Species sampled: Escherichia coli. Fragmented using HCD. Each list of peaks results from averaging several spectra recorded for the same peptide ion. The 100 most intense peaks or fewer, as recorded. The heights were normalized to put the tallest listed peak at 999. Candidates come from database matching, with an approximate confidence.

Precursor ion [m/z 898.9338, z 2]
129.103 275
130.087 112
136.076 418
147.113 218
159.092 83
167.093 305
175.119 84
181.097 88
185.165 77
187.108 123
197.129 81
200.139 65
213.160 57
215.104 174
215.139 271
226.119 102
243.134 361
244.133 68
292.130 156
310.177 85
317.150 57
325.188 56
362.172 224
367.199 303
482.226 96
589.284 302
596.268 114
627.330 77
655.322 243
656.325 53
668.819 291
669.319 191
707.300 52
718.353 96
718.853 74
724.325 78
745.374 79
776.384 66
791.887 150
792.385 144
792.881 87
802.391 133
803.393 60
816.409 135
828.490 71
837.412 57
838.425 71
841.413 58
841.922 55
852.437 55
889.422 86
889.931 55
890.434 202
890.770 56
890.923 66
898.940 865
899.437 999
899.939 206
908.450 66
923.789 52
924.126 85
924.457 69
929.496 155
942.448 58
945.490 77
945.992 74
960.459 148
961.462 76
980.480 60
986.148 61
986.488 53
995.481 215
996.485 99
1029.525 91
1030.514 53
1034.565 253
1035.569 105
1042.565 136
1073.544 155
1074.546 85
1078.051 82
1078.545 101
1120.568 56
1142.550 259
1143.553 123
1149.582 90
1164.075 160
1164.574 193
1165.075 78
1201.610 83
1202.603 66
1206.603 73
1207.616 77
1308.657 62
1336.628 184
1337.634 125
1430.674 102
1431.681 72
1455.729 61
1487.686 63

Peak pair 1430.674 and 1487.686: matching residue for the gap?
A difference of 57.012 is observed; it matches glycine (G), residue mass 57.021.

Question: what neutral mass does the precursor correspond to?
1795.853 Da, calculated as (m/z − 1.00728) × 2.

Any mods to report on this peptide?
Yes, modified as follows: carbamidomethylation on H5.

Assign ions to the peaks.
147.113 = y1 +K | 310.177 = y2 +Y | 367.199 = y3 +G | 482.226 = y4 +D | 596.268 = y5 +N | 724.325 = y6 +Q | 837.412 = y7 +I | 908.450 = y8 +A | 995.481 = y9 +S | 1142.550 = y10 +F | 1336.628 = y11 +H[+57.0215] | 668.819 = y11++ | 718.353 = y12++ +V | 791.887 = y13++ +F | 215.104 = b2 +DV | 362.172 = b3 +F | 655.322 = b5 +VH[+57.0215] | 802.391 = b6 +F | 889.422 = b7 +S | 960.459 = b8 +A | 1073.544 = b9 +I | 1201.610 = b10 +Q | 1430.674 = b12 +ND | 1487.686 = b13 +G | 129.103 = y1-H2O | 130.087 = y1-NH3 | 707.300 = y6-NH3 | 942.448 = b8-H2O | 187.108 = a2 | 627.330 = a5 | 898.940 = p++ | 136.076 = Imm-Y | 656.325 = b5 13C | 669.319 = y11++ 13C | 718.853 = y12++ 13C | 792.385 = y13++ 13C | 792.881 = y13++ 13C2 | 803.393 = b6 13C | 899.437 = p++ 13C | 899.939 = p++ 13C2 | 961.462 = b8 13C | 996.485 = y9 13C | 1074.546 = b9 13C | 1143.553 = y10 13C | 1202.603 = b10 13C | 1337.634 = y11 13C | 1431.681 = b12 13C

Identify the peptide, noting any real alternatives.
DVFVH[+57.0215]FSAIQNDGYK - 99%

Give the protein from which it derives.
Cold shock protein CspA (cspA, P0A9X9), residues 29 to 43.

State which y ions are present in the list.
y1, y2, y3, y4, y5, y6, y7, y8, y9, y10, y11, y12 and y13.